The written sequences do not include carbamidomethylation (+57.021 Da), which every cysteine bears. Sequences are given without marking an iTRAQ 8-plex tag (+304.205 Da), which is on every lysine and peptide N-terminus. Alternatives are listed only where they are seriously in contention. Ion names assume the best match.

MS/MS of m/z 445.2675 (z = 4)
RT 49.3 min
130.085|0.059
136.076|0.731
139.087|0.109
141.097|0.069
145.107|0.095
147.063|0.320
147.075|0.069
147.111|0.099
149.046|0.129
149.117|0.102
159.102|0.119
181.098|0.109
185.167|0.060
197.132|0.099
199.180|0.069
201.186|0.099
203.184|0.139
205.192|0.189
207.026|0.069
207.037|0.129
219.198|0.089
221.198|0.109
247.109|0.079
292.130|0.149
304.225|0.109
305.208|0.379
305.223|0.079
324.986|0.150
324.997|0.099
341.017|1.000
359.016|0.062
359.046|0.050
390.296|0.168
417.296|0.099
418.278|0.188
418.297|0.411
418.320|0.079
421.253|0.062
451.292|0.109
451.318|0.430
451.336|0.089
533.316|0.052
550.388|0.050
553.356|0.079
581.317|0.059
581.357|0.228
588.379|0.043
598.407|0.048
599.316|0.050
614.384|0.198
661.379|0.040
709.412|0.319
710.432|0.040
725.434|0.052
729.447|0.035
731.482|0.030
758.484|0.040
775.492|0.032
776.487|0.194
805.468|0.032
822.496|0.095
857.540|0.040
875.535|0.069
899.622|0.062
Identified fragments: y1 = 451.318, y2 = 614.384, b1 = 418.297, b2 = 581.357, b3 = 709.412, b4 = 822.496, b4-NH3 = 805.468, a1 = 390.296, a2 = 553.356, imm Y = 136.076
Top hit: LYQLLTQYK
Confidence: secure, 98%
Error: -10.7 ppm
Explained intensity: 31%
Cleavages seen: 6 of 8
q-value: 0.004
Source protein: Regulator of microtubule dynamics protein 1 (RMDN1, A0ABI7YKP8)
Position in protein: 105-113
Taxon: Felis catus
Neutral mass: 1777.041 Da
Order not shown by the fragments: L5-Q7

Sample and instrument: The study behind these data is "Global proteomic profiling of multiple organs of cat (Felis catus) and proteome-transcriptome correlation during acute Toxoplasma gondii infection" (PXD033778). This sample is of Felis catus origin. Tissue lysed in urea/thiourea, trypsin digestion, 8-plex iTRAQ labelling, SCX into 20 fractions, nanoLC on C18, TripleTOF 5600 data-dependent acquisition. Sample details: time: 7 days post-infection. Enzymatic digestion was performed using trypsin. Measured on TripleTOF 5600.